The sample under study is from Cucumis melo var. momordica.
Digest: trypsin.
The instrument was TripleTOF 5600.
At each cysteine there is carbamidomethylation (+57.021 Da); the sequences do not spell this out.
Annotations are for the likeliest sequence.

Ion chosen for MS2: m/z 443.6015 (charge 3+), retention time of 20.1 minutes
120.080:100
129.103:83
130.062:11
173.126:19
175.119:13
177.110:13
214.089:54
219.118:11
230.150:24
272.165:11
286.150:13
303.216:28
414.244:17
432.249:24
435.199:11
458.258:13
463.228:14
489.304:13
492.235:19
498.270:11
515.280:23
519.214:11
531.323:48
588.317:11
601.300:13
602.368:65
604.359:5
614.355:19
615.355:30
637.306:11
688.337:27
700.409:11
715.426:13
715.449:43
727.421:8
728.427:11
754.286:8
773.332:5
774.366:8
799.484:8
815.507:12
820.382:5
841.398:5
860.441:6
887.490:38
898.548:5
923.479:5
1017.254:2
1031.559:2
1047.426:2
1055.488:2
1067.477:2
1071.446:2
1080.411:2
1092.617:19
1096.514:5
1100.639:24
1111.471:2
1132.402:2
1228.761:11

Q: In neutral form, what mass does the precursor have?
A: From (m/z − 1.00728) × 3 we get 1327.783 Da.

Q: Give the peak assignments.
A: 175.12 y1 +R | 303.22 y2 +K | 432.25 y3 +E | 531.32 y4 +V | 602.37 y5 +A | 715.45 y6 +L | 230.15 b2 +TK | 515.28 b5 +EGV | 614.36 b6 +V | 727.42 b7 +L | 414.24 y3-H2O

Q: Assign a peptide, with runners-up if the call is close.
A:
* TKEGVVLAVEKR, 99%

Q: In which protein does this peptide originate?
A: Proteasome subunit alpha type (E5676_scaffold302G00380, A0A5A7TPN9), residues 42 to 53.

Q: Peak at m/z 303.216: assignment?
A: Peak m/z 303.216 -> y2: the last 2 residues (KR), charge 1+.

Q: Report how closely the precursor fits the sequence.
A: The computed m/z is 443.6014; the error is therefore +0.2 ppm.